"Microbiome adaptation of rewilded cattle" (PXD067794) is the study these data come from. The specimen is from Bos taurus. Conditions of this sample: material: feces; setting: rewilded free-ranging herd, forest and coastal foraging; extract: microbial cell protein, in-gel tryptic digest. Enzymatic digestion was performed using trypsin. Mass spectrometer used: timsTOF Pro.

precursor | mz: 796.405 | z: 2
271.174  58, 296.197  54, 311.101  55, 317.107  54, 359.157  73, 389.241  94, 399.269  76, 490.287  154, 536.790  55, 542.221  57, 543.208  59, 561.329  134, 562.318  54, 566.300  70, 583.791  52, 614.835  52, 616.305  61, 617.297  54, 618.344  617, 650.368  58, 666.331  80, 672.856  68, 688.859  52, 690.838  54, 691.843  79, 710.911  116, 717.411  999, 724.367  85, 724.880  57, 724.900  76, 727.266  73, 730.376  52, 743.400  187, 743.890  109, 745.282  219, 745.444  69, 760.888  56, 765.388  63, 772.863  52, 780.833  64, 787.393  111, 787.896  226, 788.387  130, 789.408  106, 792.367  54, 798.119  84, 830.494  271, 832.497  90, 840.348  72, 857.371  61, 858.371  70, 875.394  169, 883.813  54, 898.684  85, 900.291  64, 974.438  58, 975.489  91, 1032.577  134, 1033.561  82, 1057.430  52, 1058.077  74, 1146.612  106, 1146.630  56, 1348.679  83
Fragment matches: 317.107 internal DSN | 359.157 b4+ | 389.241 y3+ | 490.287 y4+ | 542.221 b6-H2O+ | 543.208 b6-NH3+ | 561.329 y5+ | 618.344 y6+ | 666.331 y12-NH3++ | 717.411 y7+ | 724.367 y13++ | 745.282 b7-NH3+ | 787.393 parent-H2O++ | 787.896 parent-NH3++ | 830.494 y8+ | 857.371 b8-H2O+ | 858.371 b8-NH3+ | 875.394 b8+ | 1032.577 y9+ | 1146.612 y10+ | 1348.679 y12+
Rank 1: GSVDSNW[Oxidation]IVGATLEK
Conf.: good
Modifications: oxidation on W7
Elemental formula: C69H110N18O25
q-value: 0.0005